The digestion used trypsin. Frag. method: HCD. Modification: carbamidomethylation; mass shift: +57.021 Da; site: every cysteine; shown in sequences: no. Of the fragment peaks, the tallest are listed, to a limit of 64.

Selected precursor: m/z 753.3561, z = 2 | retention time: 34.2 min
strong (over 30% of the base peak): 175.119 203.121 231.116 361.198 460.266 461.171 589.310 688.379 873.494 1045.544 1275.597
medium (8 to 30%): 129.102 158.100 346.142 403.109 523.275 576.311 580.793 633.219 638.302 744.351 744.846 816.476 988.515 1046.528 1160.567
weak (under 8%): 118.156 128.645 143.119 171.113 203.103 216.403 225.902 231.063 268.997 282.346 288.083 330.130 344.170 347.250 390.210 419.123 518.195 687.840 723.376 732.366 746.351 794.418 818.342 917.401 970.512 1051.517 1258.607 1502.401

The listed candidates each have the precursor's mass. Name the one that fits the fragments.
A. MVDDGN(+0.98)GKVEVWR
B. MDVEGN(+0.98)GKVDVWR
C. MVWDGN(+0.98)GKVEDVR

A
Matched b and y ions: 22 for A, 7 for B and 5 for C.

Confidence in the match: 99%
Assigned peaks:
  203.121 a2
  873.494 y7
  688.379 y5
  589.310 y4
  460.266 y3
  1045.544 y9
  361.198 y2
  231.116 b2
  1275.597 y11
  461.171 b4
  175.119 y1
  633.219 b6
  988.515 y8
  816.476 y6
  346.142 b3
  523.275 y9 2+
  638.302 y11 2+
  403.109 internal-DDGN(+0.98)
  1160.567 y10
  580.793 y10 2+
  744.846 precursor-NH3 2+
  744.351 precursor-H2O 2+
  818.342 b8
  917.401 b9
  518.195 b5
  687.840 y12 2+
  288.083 internal-DDG
  330.130 internal-VDD
  344.170 y2-NH3
  970.512 y8-H2O
  231.063 internal-DD